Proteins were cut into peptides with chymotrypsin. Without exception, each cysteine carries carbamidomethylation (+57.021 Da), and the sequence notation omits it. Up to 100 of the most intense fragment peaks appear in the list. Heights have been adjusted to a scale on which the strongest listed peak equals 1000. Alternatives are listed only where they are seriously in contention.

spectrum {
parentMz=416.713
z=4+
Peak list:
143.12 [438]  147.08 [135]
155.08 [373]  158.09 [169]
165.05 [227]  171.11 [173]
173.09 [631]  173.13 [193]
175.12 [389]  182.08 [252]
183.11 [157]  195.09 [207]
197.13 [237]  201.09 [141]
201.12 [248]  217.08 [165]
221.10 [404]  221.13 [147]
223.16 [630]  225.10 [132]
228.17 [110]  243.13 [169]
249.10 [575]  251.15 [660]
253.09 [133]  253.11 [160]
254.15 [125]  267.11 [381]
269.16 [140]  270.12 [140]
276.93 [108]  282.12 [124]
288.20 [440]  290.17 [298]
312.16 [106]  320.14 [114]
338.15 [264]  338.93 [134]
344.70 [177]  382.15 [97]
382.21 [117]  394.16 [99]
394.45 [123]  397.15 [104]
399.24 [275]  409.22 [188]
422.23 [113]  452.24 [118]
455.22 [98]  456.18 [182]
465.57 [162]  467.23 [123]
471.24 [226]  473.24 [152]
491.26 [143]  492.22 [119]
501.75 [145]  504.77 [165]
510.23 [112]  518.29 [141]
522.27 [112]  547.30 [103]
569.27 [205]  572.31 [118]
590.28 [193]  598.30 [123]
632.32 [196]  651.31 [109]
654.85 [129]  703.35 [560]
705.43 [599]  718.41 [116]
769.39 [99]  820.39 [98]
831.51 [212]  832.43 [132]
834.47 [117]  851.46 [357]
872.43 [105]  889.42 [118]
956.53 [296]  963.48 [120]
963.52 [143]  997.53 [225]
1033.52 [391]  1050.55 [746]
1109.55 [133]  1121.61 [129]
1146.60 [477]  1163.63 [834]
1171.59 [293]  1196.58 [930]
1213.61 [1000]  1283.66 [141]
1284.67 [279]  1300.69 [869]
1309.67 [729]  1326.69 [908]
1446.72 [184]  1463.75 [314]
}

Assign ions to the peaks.
182.08 y1 +Y, 399.24 y5^2+, 290.17 y6^3+ +A, 997.53 y7 +E, 1213.61 y9 +SE, 1326.69 y10 +L, 1463.75 y11 +H, 201.09 b2 +AE, 338.15 b3 +H, 851.46 y6-NH3, 1109.55 y8-NH3, 1196.58 y9-NH3, 598.30 y9-H2O^2+, 1309.67 y10-NH3, 654.85 y10-H2O^2+, 1446.72 y11-NH3, 320.14 b3-H2O, 173.09 a2, 467.23 int EHLS

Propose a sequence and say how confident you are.
AEHLSEEARRRFY
Match confidence: 0.99